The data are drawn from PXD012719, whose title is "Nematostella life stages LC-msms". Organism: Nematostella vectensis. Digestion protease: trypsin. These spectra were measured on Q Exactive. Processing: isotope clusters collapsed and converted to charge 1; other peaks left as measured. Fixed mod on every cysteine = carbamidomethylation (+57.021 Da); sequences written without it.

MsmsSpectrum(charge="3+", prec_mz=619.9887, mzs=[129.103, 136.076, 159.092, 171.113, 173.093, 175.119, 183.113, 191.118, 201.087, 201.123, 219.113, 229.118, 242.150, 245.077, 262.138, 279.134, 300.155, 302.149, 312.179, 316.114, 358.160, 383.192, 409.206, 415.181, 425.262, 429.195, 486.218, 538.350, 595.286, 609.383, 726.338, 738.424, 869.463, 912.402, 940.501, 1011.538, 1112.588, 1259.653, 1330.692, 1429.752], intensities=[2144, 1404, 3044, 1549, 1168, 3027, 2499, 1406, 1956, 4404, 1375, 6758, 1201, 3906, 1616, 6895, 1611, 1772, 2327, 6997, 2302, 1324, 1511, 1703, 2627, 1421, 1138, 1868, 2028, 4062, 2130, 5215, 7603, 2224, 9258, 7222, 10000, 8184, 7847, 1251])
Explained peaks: 175.119: y_1; 312.179: y_2; 425.262: y_3; 538.350: y_4; 609.383: y_5; 738.424: y_6; 869.463: y_7; 940.501: y_8; 1011.538: y_9; 1112.588: y_10; 1259.653: y_11; 1330.692: y_12; 1429.752: y_13; 229.118: b_2; 358.160: b_3; 429.195: b_4; 201.123: a_2; 171.113: int(AV); 173.093: int(TA); 191.118: int(AF-CO); 201.087: int(EA); 219.113: int(AF); 242.150: int(AVA); 245.077: int(DE); 300.155: int(EAV); 316.114: int(DEA); 415.181: int(DEAV)
Interpretation: IDEAVAFTAAMEALLHR [99%]
Modifications: none
Chemical formula: C82H132N22O25S
Precursor error: -0.6 ppm
Explained intensity: 78%
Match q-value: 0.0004
Protein match: NadR/Ttd14 AAA domain-containing protein (NEMVEDRAFT_v1g203637, A7RXK2)
Measured neutral mass: 1856.944 Da
Order taken from the database: I1-D2